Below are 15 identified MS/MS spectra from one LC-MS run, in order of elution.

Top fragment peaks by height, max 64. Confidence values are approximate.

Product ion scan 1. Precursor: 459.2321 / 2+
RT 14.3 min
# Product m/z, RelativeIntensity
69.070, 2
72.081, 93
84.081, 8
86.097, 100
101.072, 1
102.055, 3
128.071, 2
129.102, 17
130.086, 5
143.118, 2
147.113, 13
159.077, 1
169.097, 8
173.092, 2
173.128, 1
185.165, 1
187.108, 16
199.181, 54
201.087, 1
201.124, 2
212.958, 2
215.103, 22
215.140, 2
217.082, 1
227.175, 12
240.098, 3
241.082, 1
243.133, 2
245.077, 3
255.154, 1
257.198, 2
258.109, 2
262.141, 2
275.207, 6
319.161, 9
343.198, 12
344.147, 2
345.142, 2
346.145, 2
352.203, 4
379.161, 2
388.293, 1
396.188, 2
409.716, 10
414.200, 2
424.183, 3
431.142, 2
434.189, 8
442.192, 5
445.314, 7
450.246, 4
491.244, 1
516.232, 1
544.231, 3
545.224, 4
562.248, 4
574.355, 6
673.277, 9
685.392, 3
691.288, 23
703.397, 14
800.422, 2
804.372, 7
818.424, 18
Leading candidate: IIEQDGDK - 99%
Modifications: none | Precursor mass error: -0.6 ppm | Share of listed intensity explained: 52% | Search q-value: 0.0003
Peak labels: Imm-K-NH3 84.081; Imm-L/I 86.097; Imm-Q 101.072; Imm-E 102.055; y1-H2O 129.102; y1-NH3 130.086; y1 147.113; a2 199.181; internal IE-CO 215.140; b2 227.175; internal EQ-H2O 240.098; internal IE 243.133; internal EQ 258.109; y2 262.141; y3 319.161; y6++ 346.145; y4 434.189; y5-H2O 544.231; y5-NH3 545.224; y5 562.248; y6-H2O 673.277; y6 691.288; y7 804.372

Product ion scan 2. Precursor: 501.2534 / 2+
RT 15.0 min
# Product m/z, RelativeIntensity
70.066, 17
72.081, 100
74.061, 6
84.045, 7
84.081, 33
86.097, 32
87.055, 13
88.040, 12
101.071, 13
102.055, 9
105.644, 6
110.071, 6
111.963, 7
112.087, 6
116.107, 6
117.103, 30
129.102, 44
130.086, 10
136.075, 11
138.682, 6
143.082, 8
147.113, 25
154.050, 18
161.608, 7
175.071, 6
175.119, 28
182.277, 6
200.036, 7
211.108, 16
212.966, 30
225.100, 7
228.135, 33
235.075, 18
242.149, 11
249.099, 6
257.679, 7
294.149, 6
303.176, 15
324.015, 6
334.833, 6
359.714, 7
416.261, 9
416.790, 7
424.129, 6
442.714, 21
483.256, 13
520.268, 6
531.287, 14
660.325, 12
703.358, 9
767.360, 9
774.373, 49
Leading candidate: VQNEDIQR - 99%
Modifications: none | Precursor mass error: -1.5 ppm | Share of listed intensity explained: 50% | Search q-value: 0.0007
Peak labels: Imm-V 72.081; Imm-E-H2O 84.045; Imm-L/I 86.097; Imm-N 87.055; Imm-D 88.040; Imm-Q 101.071; Imm-E 102.055; Imm-R-NH3 112.087; y1 175.119; b2-NH3 211.108; b2 228.135; internal IQ 242.149; y2 303.176; y3 416.261; y7-H2O++ 442.714; y4 531.287; y5 660.325; y6 774.373

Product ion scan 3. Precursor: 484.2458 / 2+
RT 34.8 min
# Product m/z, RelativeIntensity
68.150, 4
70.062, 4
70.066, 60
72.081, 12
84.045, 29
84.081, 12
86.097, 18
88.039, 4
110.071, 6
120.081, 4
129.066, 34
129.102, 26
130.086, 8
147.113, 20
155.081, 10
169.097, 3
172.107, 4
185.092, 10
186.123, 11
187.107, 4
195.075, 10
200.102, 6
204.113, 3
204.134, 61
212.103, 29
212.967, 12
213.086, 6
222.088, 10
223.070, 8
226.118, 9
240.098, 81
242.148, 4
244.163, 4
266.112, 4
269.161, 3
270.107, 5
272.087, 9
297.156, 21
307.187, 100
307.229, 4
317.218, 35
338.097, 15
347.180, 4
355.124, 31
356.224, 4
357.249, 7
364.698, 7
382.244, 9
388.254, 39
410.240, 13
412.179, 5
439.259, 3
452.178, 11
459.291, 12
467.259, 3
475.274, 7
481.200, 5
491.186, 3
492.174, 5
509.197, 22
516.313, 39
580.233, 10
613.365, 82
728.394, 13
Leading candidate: (-17.03)-QQDPGAALGK - 99%
Modifications: cyclisation to pyroglutamate on the N-terminus | Precursor mass error: -0.0 ppm | Share of listed intensity explained: 88% | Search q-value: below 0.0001
Peak labels: Imm-P 70.066; a1 84.045; Imm-K-NH3 84.081; Imm-L/I 86.097; Imm-D 88.039; internal GA 129.066; y1-H2O 129.102; y1-NH3 130.086; y1 147.113; internal PG 155.081; internal DP-CO 185.092; y2-H2O 186.123; y2-NH3 187.107; internal GAA 200.102; y2 204.134; a2 212.103; internal DP 213.086; b2-H2O 222.088; b2-NH3 223.070; internal PGA 226.118; b2 240.098; internal ALG 242.148; internal DPG 270.107; internal PGAA 297.156; y7++ 307.187; y3 317.218; b3-NH3 338.097; b3 355.124; y8++ 364.698; y4 388.254; internal PGAAL 410.240; b4 452.178; y5 459.291; internal PGAALG 467.259; a5 481.200; b5-H2O 491.186; b5-NH3 492.174; b5 509.197; y6 516.313; b6 580.233; y7 613.365; y8 728.394

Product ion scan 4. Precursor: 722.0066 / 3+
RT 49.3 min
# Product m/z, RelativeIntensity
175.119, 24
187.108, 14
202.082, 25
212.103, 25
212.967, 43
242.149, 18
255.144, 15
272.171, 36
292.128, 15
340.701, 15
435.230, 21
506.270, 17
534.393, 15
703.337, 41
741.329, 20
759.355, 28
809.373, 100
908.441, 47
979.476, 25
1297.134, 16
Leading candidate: LQDSDSIPGGAGSAVSSEAYPR - 90%
Modifications: none | Precursor mass error: -4.6 ppm | Share of listed intensity explained: 77% | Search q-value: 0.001
Peak labels: y1 175.119; internal VS 187.108; internal PGG 212.103; b2 242.149; y2-NH3 255.144; y2 272.171; y3 435.230; y4 506.270; y15++ 703.337; b7-H2O 741.329; b7 759.355; y7 809.373; y8 908.441; y9 979.476

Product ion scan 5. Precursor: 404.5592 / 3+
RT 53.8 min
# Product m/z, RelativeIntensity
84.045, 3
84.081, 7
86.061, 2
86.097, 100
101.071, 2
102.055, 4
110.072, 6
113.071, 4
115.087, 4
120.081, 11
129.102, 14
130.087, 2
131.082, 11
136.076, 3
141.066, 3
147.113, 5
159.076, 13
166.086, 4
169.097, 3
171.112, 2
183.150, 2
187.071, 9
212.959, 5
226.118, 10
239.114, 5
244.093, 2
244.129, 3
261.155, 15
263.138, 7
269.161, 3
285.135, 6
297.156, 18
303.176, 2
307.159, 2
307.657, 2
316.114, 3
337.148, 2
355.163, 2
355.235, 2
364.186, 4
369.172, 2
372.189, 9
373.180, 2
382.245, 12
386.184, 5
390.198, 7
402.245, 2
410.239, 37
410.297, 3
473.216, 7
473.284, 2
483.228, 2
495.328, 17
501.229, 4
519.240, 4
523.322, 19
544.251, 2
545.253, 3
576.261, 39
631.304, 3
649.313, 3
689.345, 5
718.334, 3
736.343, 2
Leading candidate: LPAGALLGEENK - 99%
Modifications: none | Precursor mass error: +0.0 ppm | Share of listed intensity explained: 76% | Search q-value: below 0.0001
Peak labels: Imm-E-H2O 84.045; Imm-K-NH3 84.081; Imm-L/I 86.097; Imm-E 102.055; y1-H2O 129.102; y1-NH3 130.087; y2++ 131.082; y1 147.113; internal GE-CO 159.076; internal PA 169.097; internal LG 171.112; a2 183.150; internal GE 187.071; internal PAG 226.118; internal EN 244.093; y2-NH3 244.129; y2 261.155; internal PAGA 297.156; internal GEE 316.114; internal GALL 355.235; y3-H2O 372.189; a5 382.245; y3 390.198; b5 410.239; a6 495.328; y4-H2O 501.229; y4 519.240; b6 523.322; y5 576.261; y6 689.345

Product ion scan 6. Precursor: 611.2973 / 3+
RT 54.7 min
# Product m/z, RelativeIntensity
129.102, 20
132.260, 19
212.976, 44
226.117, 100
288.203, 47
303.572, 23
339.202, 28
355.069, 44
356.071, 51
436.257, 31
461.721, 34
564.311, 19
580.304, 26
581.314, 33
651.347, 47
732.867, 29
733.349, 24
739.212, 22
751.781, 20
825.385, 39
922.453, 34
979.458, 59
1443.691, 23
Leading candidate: AAPQPLQM(+15.99)GPC(+71.04)AYEIR - 90%
Modifications: oxidation on M8 and propionamide on C11 | Precursor mass error: -3.1 ppm | Share of listed intensity explained: 48% | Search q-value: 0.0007
Peak labels: y2 288.203; internal QPL 339.202; internal PQPL 436.257; y7++ 461.721; internal PQPLQ 564.311; y4 580.304; y5 651.347; y12++ 732.867; y6 825.385; y7 922.453; y8 979.458

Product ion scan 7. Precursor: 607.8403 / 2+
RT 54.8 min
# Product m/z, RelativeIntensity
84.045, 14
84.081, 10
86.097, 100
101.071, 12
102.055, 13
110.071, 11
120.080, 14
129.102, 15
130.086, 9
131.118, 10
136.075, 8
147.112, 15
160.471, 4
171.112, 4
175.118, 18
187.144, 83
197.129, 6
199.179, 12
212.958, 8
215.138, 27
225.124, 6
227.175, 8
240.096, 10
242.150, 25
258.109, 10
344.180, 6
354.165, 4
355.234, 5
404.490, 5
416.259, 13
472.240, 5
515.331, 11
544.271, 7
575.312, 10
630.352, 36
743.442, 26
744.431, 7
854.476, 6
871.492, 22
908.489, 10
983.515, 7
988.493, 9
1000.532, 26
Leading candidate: TLEQIDVIQR - 99%
Modifications: none | Precursor mass error: -0.5 ppm | Share of listed intensity explained: 71% | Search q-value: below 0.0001
Peak labels: Imm-E-H2O 84.045; Imm-L/I 86.097; Imm-Q 101.071; Imm-E 102.055; y1 175.118; a2 187.144; b2-H2O 197.129; b2 215.138; internal EQ-H2O 240.096; internal QI 242.150; internal EQ 258.109; b3 344.180; y3 416.259; b4 472.240; y4 515.331; y5 630.352; y6 743.442; y7-NH3 854.476; y7 871.492; y8-NH3 983.515; y8 1000.532

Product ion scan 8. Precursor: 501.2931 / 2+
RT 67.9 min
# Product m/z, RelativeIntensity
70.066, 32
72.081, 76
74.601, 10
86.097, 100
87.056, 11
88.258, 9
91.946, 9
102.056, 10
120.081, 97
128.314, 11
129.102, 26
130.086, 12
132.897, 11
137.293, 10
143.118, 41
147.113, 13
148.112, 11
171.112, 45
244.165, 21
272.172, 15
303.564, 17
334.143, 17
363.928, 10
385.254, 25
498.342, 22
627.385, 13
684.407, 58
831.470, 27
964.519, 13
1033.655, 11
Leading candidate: GLFADLLPR - 99%
Modifications: none | Precursor mass error: +1.1 ppm | Share of listed intensity explained: 59% | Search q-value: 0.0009
Peak labels: Imm-P 70.066; Imm-L/I 86.097; Imm-F 120.081; a2 143.118; b2 171.112; y2 272.172; y3 385.254; y4 498.342; y6 684.407; y7 831.470

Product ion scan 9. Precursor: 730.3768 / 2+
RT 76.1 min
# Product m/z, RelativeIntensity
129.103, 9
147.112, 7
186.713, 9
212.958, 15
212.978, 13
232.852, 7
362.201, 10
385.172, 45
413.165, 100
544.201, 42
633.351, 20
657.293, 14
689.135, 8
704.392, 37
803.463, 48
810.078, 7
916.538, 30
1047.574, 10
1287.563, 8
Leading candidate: (-17.03)-QSDVMIVAGTLTNK - 99%
Modifications: cyclisation to pyroglutamate on the N-terminus | Precursor mass error: +0.1 ppm | Share of listed intensity explained: 85% | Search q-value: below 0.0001
Peak labels: y1-H2O 129.103; y1 147.112; y3 362.201; a4 385.172; b4 413.165; b5 544.201; y6 633.351; b6 657.293; y7 704.392; y8 803.463; y9 916.538; y10 1047.574

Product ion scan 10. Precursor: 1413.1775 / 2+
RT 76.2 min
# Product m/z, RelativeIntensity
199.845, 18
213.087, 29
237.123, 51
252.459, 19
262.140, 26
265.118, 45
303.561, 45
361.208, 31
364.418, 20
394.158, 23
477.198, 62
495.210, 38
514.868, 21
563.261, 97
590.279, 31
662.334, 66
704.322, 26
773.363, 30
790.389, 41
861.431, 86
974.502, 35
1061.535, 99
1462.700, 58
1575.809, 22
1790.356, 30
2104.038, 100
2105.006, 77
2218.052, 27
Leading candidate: TYETINPTDGSALC(+71.04)QVSLAQVSDVDK - 99%
Modifications: propionamide on C14 | Precursor mass error: -1.1 ppm | Share of listed intensity explained: 79% | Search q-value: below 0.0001
Peak labels: a2 237.123; y2 262.140; b2 265.118; y3 361.208; b3 394.158; b4-H2O 477.198; b4 495.210; y5 563.261; b5-H2O 590.279; y6 662.334; b6-H2O 704.322; y7-NH3 773.363; y7 790.389; y8 861.431; y9 974.502; y10 1061.535; y13 1462.700; y14 1575.809; y20 2104.038; y21 2218.052

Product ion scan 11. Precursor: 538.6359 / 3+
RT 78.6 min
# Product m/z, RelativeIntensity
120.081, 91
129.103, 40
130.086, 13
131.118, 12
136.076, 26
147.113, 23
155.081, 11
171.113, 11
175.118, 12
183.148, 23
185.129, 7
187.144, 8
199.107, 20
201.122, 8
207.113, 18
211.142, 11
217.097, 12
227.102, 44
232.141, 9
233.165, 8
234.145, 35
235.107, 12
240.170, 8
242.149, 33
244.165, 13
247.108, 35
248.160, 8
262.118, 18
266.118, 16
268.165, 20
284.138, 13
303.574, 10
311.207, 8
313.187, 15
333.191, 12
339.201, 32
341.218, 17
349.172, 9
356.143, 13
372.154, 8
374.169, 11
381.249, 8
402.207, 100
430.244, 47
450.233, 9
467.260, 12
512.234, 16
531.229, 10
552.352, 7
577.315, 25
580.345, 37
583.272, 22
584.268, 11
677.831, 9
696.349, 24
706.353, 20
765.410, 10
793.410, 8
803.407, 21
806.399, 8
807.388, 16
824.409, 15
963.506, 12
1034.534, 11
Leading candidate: LQAPGIPLQLAYDSK - 99%
Modifications: none | Precursor mass error: +2.1 ppm | Share of listed intensity explained: 35% | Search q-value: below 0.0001
Peak labels: y1-H2O 129.103; y1-NH3 130.086; Imm-Y 136.076; y1 147.113; y2 234.145; b2 242.149; internal PGI 268.165; b3 313.187; internal PLQ 339.201; y3 349.172; internal GIPL 381.249; b5-NH3 450.233; b5 467.260; y4 512.234; a6 552.352; b6 580.345; y5 583.272; y6 696.349; y7-H2O 806.399; y7-NH3 807.388; y7 824.409

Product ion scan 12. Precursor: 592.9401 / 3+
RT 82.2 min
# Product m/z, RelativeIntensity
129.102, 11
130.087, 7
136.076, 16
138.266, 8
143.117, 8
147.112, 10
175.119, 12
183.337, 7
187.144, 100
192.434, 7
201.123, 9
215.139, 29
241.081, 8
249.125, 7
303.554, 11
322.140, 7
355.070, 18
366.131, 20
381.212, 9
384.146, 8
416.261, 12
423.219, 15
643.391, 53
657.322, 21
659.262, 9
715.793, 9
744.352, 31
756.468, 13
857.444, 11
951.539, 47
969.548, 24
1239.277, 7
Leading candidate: ANDTQEFNLSAYFEK - 90%
Modifications: none | Precursor mass error: -1.0 ppm | Share of listed intensity explained: 26% | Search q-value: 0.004
Peak labels: y1-H2O 129.102; y1-NH3 130.087; Imm-Y 136.076; y1 147.112; internal SAY 322.140; b4-H2O 384.146; y3 423.219; y5 657.322; b6 659.262; y6 744.352; y7 857.444

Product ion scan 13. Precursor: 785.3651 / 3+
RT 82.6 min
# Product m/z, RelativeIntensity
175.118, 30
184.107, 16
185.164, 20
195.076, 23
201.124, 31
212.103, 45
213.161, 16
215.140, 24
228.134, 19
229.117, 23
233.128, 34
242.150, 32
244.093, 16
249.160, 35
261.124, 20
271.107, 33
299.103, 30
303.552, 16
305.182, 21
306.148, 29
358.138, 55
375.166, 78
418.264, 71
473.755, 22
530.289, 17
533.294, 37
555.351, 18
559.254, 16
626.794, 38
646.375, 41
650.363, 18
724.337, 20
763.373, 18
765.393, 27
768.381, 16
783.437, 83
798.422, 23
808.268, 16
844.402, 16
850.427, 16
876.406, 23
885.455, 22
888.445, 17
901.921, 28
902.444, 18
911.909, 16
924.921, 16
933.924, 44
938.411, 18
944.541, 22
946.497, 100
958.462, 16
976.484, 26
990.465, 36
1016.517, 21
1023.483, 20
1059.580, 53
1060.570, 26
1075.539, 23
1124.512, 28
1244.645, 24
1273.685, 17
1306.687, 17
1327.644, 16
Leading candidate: NPYLDSM(+15.99)DEDVLYHLDLGTK - 99%
Modifications: oxidation on M7 | Precursor mass error: -2.1 ppm | Share of listed intensity explained: 55% | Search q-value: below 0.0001
Peak labels: a2 184.107; internal VL-CO 185.164; b2-NH3 195.076; y4-NH3++ 201.124; b2 212.103; internal VL 213.161; internal LD 229.117; internal PY-CO 233.128; internal PY 261.124; y3 305.182; b3-NH3 358.138; b3 375.166; y4 418.264; y8++ 473.755; y9++ 530.289; y5 533.294; y6 646.375; y7 783.437; y15++ 876.406; y16-CH4SO++ 901.921; y16-H2O++ 924.921; y16++ 933.924; y8 946.497; y17-CH4SO++ 958.462; y17++ 990.465; y9 1059.580; y11 1273.685

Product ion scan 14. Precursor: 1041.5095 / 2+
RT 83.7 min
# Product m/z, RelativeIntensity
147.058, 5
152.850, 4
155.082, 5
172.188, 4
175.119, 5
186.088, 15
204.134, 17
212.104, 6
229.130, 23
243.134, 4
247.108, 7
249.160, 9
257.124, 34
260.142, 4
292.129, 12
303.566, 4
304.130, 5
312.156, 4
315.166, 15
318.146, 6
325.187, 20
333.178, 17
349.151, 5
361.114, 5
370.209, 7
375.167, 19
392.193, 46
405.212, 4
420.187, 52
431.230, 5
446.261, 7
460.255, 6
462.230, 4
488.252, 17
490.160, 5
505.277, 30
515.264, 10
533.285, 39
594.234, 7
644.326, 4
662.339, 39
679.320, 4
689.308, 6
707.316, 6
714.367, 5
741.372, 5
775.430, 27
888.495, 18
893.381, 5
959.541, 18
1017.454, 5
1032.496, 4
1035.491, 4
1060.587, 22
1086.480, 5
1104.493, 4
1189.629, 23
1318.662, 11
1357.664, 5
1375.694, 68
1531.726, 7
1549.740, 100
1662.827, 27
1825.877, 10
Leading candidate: GAGAYIC(+71.04)GEETALIESIEGK - 99%
Modifications: propionamide on C7 | Precursor mass error: +2.8 ppm | Share of listed intensity explained: 57% | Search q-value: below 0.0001
Peak labels: b3 186.088; y2 204.134; a4 229.130; internal IE 243.134; b4 257.124; internal GAY 292.129; y3-H2O 315.166; y3 333.178; a5 392.193; internal GAYI 405.212; b5 420.187; y4 446.261; internal C(+71.04)GEE 490.160; b6-H2O 515.264; y6-H2O 644.326; y6 662.339; a7 679.320; b7-H2O 689.308; b7 707.316; y8 888.495; b9 893.381; y9 959.541; precursor-H2O++ 1032.496; y10 1060.587; y11 1189.629; y12 1318.662; y13 1375.694; y15 1662.827; y16 1825.877

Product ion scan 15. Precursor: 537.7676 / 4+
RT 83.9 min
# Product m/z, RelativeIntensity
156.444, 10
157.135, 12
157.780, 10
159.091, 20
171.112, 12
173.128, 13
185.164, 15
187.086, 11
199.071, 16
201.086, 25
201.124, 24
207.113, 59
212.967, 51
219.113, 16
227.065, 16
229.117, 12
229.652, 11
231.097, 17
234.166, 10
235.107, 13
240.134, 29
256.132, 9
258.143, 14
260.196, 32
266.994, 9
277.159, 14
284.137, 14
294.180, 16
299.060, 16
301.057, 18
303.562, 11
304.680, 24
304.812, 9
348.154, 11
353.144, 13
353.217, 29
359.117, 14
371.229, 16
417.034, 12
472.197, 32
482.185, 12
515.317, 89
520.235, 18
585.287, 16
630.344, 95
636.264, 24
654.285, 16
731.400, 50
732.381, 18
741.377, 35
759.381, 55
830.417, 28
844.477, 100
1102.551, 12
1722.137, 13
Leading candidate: EKLPWTEFAESAEDGPTIK - 99%
Modifications: none | Precursor mass error: -0.5 ppm | Share of listed intensity explained: 37% | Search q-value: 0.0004
Peak labels: Imm-W 159.091; y4++ 229.652; b2-H2O 240.134; b2 258.143; y2 260.196; internal EFA 348.154; b3-H2O 353.217; b3 371.229; y5 515.317; y6 630.344; y7-H2O 741.377; y7 759.381; y8 830.417; b9 1102.551

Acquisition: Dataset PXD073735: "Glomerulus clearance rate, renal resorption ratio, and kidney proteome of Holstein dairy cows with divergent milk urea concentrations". organism=Bos taurus. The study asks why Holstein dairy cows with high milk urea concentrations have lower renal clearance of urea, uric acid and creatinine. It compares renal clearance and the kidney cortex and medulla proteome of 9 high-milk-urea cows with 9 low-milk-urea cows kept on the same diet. Conditions of this sample: strain: German Holstein; material: kidney cortex and medulla; medium: total mixed ration, 15% crude protein. The protease here was trypsin. The instrument was Q Exactive HF.